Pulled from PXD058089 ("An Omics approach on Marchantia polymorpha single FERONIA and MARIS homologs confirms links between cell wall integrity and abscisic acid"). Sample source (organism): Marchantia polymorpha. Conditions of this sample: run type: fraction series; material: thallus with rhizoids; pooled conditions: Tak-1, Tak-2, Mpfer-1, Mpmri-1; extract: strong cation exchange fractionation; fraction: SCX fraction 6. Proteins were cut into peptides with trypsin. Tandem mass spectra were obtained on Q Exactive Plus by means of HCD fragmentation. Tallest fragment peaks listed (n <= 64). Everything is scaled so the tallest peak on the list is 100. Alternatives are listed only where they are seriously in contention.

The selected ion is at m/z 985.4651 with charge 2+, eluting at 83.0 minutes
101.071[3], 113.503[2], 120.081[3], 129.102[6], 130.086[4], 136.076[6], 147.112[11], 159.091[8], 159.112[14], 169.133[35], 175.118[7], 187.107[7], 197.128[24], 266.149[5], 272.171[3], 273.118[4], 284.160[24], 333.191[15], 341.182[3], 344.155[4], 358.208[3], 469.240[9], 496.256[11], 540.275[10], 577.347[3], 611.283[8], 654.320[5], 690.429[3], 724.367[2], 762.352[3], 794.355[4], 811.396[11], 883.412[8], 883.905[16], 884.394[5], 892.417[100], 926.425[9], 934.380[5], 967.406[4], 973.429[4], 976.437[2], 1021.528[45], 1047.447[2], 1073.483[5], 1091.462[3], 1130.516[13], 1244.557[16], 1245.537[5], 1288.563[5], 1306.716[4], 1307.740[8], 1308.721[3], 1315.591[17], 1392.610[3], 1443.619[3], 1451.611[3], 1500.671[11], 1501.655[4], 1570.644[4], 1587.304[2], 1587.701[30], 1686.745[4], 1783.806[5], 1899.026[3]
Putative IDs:
1) SVPVSGQANGFDSLDYWK (99%)
Modified residues: none
Formula: C89H128N22O29
Calculated mass: 1968.9218 Da
Matched intensity: 75%
Cleavages seen: 15 of 17
Neutral mass: 1968.916 Da
Residues whose order the peaks leave open: S1-V2, G6-Q7
Peaks accounted for: 101.071 = Q immonium, 120.081 = F immonium, 129.102 = y1-H2O, 130.086 = y1-NH3, 136.076 = Y immonium, 147.112 = y1, 159.091 = W immonium, 159.112 = a2, 169.133 = int(VP-CO), 187.107 = b2, 197.128 = int(VP), 266.149 = b3-H2O, 273.118 = int(SGQ), 284.160 = b3, 333.191 = y2, 341.182 = int(PVSG), 344.155 = int(SGQA), 469.240 = int(PVSGQ), 496.256 = y3, 540.275 = int(PVSGQA), 611.283 = y4, 724.367 = y5, 794.355 = y14^2+, 811.396 = y6, 883.412 = y16-H2O^2+, 883.905 = y16-NH3^2+, 892.417 = y16^2+, 926.425 = y7, 1073.483 = y8, 1130.516 = y9, 1244.557 = y10, 1315.591 = y11, 1500.671 = y13, 1587.701 = y14, 1783.806 = y16